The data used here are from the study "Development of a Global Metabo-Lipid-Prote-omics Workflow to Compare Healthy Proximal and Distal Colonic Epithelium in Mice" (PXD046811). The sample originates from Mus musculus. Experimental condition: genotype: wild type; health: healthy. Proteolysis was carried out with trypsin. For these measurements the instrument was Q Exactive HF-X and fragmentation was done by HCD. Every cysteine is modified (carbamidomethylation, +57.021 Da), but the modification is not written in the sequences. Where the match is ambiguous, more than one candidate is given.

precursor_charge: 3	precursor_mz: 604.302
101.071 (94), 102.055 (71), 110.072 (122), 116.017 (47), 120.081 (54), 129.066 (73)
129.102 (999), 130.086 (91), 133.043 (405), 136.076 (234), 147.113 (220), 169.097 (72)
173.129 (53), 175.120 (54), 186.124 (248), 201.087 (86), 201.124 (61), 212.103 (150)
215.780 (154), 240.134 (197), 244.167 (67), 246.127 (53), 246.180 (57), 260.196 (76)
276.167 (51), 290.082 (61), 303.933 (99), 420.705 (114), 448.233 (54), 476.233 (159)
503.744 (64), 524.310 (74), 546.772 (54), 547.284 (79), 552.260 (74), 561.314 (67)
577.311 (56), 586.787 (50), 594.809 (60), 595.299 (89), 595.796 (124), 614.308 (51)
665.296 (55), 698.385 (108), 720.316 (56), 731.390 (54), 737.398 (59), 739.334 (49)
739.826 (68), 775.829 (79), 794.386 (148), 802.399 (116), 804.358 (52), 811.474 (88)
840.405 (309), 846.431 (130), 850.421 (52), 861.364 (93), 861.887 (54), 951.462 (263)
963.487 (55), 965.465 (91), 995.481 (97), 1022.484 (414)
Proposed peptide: IKNNIDICPECGHLK, probability 90%
Mods: only the fixed ones | Chemical formula: C76H127N23O24S2 | Monoisotopic mass: 1809.8866 Da | Explained intensity: 35% | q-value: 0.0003 | Protein: Large ribosomal subunit protein bL32m (Mrpl32, Q9DCI9) | Location: 102-116 | Protein's organism: Mus musculus | Measured neutral mass: 1809.884 Da
Assigned peaks: 102.06 imm E | 110.07 imm H | 129.10 y1-18 | 130.09 y1-17 | 133.04 imm C(cam) | 147.11 y1 | 260.20 y2 | 420.71 y7(2+) | 614.31 y5 | 698.39 b6 | 811.47 b7 | 840.41 y7